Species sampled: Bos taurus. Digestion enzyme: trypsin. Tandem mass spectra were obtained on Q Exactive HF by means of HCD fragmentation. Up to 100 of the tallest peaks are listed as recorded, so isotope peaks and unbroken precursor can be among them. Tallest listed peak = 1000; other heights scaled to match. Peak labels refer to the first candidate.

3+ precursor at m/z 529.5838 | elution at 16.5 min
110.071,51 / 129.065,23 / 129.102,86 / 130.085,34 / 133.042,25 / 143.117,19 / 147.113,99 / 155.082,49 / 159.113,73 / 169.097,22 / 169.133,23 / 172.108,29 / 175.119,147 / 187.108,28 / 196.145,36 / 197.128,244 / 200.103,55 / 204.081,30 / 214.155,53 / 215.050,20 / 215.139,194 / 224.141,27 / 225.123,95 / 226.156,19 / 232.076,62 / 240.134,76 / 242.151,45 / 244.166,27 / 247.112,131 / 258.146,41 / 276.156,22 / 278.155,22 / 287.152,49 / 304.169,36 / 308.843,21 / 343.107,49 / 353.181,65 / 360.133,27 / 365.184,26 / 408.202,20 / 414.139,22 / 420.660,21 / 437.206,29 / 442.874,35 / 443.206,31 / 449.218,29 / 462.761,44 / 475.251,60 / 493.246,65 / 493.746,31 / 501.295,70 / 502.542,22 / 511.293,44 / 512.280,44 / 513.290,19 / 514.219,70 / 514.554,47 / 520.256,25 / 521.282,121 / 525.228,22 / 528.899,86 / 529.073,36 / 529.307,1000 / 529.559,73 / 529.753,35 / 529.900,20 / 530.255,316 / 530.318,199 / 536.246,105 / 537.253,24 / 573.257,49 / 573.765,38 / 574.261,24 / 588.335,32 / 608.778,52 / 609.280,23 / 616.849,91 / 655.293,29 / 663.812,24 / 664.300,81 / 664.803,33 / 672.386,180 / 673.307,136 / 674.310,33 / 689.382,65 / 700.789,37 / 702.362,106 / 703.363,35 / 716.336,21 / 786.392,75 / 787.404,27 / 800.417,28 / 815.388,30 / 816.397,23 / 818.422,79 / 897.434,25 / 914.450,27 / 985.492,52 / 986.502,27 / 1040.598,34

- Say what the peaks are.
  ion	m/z
a2	215.139
b6	673.307
y5	536.246
y1	147.113
b2-H2O	225.123
y1-H2O	129.102
y12-NH3(2+)	664.300
y7	786.392
y9(2+)	493.246
b3-H2O	353.181
y9	985.492
y11(2+)	608.778
immonium H	110.071
y10(2+)	573.257
y1-NH3	130.085
b6+i	674.310
y12-NH3(2+)+i	664.803
y9(2+)+i	493.746
y8-NH3(2+)	449.218
b12(2+)	655.293
b8	914.450
int. QAC[+57.0215]	360.133
y9+i	986.502
y3	365.184
immonium C(cam)	133.042
y8-NH3	897.434
y12-H2O(2+)	663.812
y5+i	537.253
y11(2+)+i	609.280
y2	278.155

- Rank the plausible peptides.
  * ELQAC[+57.0215]AQLHGNSMK (99%)

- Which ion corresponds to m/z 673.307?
  m/z 673.307 is b6: the first 6 residues (ELQACA), charge 1+.

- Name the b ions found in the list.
  b6, b8 and b12.

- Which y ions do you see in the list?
  y1, y2, y3, y5, y7, y9, y10 and y11.